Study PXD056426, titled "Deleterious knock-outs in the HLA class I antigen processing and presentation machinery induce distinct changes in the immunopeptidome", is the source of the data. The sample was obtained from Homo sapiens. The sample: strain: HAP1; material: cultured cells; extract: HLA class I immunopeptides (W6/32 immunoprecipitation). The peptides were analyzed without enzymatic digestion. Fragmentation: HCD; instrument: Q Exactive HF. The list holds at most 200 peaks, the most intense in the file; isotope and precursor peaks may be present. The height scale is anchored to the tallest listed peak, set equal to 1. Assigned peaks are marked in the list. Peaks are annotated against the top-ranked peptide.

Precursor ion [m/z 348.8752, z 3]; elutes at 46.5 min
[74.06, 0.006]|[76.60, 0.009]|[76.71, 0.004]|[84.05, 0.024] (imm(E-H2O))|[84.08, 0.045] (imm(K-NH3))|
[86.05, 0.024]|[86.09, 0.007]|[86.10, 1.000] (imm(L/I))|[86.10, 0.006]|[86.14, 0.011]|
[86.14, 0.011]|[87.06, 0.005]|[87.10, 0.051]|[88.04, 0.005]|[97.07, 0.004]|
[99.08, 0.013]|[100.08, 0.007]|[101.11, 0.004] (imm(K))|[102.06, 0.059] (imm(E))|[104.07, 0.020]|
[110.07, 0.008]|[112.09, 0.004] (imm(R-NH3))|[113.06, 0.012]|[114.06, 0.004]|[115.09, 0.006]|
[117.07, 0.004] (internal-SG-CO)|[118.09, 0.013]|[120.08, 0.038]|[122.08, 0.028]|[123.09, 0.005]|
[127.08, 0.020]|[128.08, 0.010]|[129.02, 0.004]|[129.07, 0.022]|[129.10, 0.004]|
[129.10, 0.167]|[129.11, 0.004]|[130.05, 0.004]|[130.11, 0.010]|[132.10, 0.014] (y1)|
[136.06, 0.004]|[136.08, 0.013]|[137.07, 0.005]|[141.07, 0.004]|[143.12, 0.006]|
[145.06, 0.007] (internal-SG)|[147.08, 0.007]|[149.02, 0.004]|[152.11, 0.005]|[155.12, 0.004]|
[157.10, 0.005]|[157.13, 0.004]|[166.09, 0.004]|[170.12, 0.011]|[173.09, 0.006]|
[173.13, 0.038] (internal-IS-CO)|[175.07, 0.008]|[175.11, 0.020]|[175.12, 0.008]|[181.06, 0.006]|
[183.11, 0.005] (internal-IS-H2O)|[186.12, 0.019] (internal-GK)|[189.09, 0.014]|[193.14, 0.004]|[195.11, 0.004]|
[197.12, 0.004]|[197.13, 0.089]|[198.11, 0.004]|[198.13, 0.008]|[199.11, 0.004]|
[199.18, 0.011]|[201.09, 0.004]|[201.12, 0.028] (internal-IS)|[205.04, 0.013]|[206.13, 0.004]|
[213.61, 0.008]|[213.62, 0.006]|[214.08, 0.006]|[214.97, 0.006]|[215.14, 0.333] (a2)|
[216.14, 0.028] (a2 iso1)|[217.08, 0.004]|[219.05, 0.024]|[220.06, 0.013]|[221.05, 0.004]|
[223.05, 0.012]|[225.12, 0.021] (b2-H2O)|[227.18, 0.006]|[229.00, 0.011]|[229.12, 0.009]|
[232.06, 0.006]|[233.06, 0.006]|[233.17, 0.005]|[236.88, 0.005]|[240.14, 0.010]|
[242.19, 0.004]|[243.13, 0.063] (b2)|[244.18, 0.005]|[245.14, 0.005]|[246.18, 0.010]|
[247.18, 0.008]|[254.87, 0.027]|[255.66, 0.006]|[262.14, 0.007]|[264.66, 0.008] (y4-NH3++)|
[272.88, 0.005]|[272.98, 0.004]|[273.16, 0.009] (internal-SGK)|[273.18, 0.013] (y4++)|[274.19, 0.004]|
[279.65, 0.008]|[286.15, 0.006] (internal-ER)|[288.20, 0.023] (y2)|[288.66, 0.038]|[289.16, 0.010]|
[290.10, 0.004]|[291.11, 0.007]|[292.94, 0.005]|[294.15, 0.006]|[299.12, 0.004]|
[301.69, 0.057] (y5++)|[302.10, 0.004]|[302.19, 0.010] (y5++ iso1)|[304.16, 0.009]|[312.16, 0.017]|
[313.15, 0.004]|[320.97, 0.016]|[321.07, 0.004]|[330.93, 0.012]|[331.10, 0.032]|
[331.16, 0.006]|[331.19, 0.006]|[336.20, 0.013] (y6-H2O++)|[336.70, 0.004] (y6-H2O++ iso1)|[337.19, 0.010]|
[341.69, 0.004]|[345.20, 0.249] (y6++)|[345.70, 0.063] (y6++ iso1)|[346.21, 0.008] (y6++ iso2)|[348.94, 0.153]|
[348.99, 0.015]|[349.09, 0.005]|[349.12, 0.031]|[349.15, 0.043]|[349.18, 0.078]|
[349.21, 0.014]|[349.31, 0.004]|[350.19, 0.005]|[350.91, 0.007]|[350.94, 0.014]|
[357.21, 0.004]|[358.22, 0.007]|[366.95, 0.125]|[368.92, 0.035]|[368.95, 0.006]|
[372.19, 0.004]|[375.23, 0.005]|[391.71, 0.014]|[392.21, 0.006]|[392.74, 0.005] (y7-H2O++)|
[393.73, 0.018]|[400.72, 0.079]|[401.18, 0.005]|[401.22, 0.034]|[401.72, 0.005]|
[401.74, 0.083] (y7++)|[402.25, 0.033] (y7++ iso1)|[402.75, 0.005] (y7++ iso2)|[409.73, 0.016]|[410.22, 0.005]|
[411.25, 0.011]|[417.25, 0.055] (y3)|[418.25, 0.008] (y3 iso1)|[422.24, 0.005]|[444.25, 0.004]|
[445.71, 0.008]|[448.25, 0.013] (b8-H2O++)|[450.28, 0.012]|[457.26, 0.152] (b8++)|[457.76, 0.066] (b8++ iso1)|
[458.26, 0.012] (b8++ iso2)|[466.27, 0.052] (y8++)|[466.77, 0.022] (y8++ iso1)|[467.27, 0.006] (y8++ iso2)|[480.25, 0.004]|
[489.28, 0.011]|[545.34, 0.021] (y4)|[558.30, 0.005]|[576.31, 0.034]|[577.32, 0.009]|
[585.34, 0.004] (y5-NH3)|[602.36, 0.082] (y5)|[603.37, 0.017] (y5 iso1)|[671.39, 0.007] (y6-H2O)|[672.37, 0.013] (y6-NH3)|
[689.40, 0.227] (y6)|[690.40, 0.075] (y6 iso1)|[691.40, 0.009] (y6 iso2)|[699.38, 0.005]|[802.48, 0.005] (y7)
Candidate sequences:
  LEISGKERL: very high
Theoretical neutral mass: 1043.5975 Da | Error: +6.0 ppm | Explained intensity: 60% | Bonds covered: 8 of 8 | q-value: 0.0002 | From protein: Nucleolar complex protein 2 homolog (NOC2L, Q9Y3T9) | Residues: 632-640 | Observed mass: 1043.604 Da | Residues the ladder does not order: none